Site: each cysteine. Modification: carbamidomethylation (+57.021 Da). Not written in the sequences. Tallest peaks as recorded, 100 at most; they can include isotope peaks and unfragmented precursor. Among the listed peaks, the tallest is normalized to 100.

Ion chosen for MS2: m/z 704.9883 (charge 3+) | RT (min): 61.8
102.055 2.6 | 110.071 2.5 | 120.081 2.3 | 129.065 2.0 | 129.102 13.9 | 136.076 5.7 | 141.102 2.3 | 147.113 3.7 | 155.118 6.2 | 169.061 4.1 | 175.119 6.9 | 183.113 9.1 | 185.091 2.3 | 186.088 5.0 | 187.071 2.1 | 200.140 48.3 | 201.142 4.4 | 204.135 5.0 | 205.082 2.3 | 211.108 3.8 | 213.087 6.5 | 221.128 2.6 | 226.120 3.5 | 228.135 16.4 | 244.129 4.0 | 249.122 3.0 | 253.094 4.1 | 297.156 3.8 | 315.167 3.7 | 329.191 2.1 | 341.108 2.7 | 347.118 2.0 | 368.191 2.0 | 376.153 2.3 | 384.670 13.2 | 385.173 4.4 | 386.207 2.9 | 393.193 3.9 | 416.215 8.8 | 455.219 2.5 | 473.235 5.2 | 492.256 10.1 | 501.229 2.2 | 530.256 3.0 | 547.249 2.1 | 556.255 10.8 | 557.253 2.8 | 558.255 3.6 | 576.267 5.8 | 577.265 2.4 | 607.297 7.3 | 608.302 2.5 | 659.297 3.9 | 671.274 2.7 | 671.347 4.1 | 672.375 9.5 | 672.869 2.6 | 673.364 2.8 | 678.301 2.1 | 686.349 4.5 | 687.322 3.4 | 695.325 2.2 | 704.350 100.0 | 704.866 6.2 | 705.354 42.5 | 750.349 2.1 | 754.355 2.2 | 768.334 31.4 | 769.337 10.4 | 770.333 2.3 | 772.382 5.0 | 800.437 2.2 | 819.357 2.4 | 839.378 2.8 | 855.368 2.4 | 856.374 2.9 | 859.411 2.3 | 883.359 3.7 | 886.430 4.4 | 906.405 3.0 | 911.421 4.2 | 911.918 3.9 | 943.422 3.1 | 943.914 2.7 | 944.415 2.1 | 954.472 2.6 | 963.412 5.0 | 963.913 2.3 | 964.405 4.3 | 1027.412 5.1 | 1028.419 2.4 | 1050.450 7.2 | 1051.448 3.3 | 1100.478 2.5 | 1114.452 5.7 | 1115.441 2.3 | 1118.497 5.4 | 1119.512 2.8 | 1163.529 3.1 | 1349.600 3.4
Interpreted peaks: 175.119 y1 +R, 393.193 y3 +AM[Oxidation], 556.255 y4 +Y, 671.274 y5 +D, 768.334 y6 +P, 384.670 y6^2, 883.359 y7 +D, 1027.412 y9 +GS, 1114.452 y10 +S, 943.422 y18^2, 228.135 b2 +NL, 315.167 b3 +S, 386.207 b4 +A, 501.229 b5 +D, 886.430 b9, 329.191 y3-CH4SO, 492.256 y4-CH4SO, 376.153 y6-NH3^2, 963.412 y9-CH4SO, 1050.450 y10-CH4SO, 1163.529 y11-CH4SO, 1349.600 y13-CH4SO, 855.368 y16-H2O^2, 911.421 y18-CH4SO^2, 211.108 b2-NH3, 297.156 b3-H2O, 368.191 b4-H2O, 607.297 b13-NH3^2, 200.140 a2, 473.235 a5, 129.065 int(AG), 185.091 int(DP-CO), 187.071 int(AD), 213.087 int(DP), 244.129 int(DK), 347.118 int(SGSD), 102.055 immonium E, 136.076 immonium Y, 201.142 a2 13C, 385.173 y6^2 13C, 557.253 y4 13C, 769.337 y6 13C, 911.918 y18-CH4SO^2 13C, 1028.419 y9 13C, 1051.448 y10-CH4SO 13C
Potential peptides: {"NLSADKAGELSGSDPDYAM[Oxidation]R": "99%"}
Mods: oxidation on M19
Molecular formula: C86H137N25O35S
Monoisotopic mass: 2111.9430 Da
Cleavages seen: 13 of 19
Neutral mass: 2111.943 Da
Order not fixed by the main ion series: N1-L2, K6-E9, G12-S13, A18-M19

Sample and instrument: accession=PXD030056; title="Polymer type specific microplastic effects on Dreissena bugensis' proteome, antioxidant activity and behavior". The origin of the sample is Dreissena rostriformis bugensis. Recorded for this sample: material: digestive gland. Cleavage enzyme: trypsin. MS used: Q Exactive HF-X.